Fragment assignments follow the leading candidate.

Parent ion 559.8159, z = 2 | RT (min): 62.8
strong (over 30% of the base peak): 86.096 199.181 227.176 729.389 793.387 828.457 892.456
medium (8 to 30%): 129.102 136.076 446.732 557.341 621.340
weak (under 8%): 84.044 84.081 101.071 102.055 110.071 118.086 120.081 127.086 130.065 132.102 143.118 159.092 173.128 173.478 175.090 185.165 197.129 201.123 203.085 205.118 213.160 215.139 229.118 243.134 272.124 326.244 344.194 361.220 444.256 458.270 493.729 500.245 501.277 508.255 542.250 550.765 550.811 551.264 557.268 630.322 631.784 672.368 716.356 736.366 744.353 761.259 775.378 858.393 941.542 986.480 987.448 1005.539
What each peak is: 118.086 = y1 | 205.118 = y2 | 361.220 = y3 | 508.255 = y4 | 621.340 = y5 | 736.366 = y6 | 793.387 = y7 | 892.456 = y8 | 446.732 = y8²⁺ | 1005.539 = y9 | 227.176 = b2 | 326.244 = b3 | 501.277 = b9²⁺ | 344.194 = y3-NH3 | 444.256 = y4-CH4SO | 557.341 = y5-CH4SO | 672.368 = y6-CH4SO | 729.389 = y7-CH4SO | 775.378 = y7-H2O | 828.457 = y8-CH4SO | 941.542 = y9-CH4SO | 199.181 = a2 | 550.811 = precursor-H2O²⁺ | 185.165 = int LV-CO | 201.123 = int DL-CO | 213.160 = int LV | 229.118 = int DL | 272.124 = int VGD | 86.096 = Imm-L/I
First choice: ILVGDLM[Oxidation]RSV (prob. 0.99)
PTMs: oxidation on M7
Theoretical neutral mass: 1117.6165 Da
Precursor mass error: +0.6 ppm
Matched intensity: 78%
Bond coverage: 9 of 9
Protein match: DNA damage-binding protein 1 (DDB1, Q16531)
Measured neutral mass: 1117.617 Da

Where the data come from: The sample was prepared from Homo sapiens. Sample conditions: run type: fraction series; strain: SK-N-MC expressing HLA-A*02:01; material: cells; health: Ewing sarcoma; treatment: interferon gamma; dose: 100 IU/mL; time: 24 h; extract: HLA class I peptides (bb7.2 immunoprecipitation); fraction: 10. Note that the peptides were measured with no protease digestion. Mass spectrometer: Orbitrap Fusion. Fragmentation method: HCD.